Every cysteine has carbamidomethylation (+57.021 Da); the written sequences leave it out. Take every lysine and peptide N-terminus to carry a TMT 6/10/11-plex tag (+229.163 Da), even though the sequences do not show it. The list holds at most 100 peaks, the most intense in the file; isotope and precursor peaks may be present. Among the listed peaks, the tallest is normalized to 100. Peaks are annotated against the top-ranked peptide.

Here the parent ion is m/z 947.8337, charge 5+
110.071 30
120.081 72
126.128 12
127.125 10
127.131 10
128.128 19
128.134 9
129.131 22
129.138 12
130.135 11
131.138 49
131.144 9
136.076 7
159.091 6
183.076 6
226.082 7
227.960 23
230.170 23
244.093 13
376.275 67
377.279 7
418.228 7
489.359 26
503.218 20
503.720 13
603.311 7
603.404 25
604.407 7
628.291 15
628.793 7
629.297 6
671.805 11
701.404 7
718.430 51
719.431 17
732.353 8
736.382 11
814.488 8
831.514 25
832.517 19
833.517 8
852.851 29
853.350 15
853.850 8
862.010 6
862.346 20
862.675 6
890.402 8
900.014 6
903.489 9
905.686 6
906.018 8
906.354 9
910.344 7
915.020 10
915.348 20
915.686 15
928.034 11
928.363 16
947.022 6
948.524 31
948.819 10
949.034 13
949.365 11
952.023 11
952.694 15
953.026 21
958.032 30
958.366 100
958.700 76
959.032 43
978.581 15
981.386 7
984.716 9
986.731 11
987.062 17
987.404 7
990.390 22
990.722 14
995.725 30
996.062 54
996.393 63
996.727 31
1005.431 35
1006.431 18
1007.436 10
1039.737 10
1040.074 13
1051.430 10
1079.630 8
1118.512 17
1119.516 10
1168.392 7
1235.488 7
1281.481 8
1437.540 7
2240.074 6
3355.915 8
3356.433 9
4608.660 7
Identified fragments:
mz,ion
376.275,y1
489.359,y2
603.404,y3
718.430,y4
831.514,y5
978.581,y6
1079.630,y7
890.402,b5
1005.431,b6
503.218,b6^2
1118.512,b7
628.291,b8^2
671.805,b9^2
852.851,b12^2
1051.430,b16^2
915.020,b21^3
958.032,b22^3
995.725,b23^3
701.404,y4-NH3
814.488,y5-NH3
244.093,int. QD
110.071,immonium H
120.081,immonium F
230.170,intact tag
126.128,tag reporter
127.125,tag reporter
127.131,tag reporter
128.128,tag reporter
128.134,tag reporter
129.131,tag reporter
129.138,tag reporter
130.135,tag reporter
131.138,tag reporter
131.144,tag reporter
377.279,y1+i
503.720,b6^2+i
604.407,y3+i
628.793,b8^2+i
629.297,b8^2+2i
719.431,y4+i
832.517,y5+i
833.517,y5+2i
853.350,b12^2+i
853.850,b12^2+2i
915.348,b21^3+i
915.686,b21^3+2i
958.366,b22^3+i
958.700,b22^3+2i
959.032,b22^3+3i
996.062,b23^3+i
996.393,b23^3+2i
996.727,b23^3+3i
1006.431,b6+i
1007.436,b6+2i
1119.516,b7+i
Proposed peptide: TCHFDDIHSSCDGPQDHDDNCELMLLNEATFLDNLK (almost certain)
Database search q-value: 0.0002 | Protein match: Myosin heavy chain 95F (jar, Q01989) | Species: Drosophila melanogaster

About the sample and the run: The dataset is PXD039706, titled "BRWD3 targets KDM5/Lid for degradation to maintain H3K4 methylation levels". The sample was obtained from Drosophila melanogaster. The sample: material: embryos; time: 18-24 h after egg laying; extract: anti-HA immunoprecipitation; mixed conditions: BRWD3-HA IP and Oregon-R control IP, 3 replicates each. Digested with trypsin. The peptide ions were fragmented by HCD; the mass spectrometer was Orbitrap Fusion.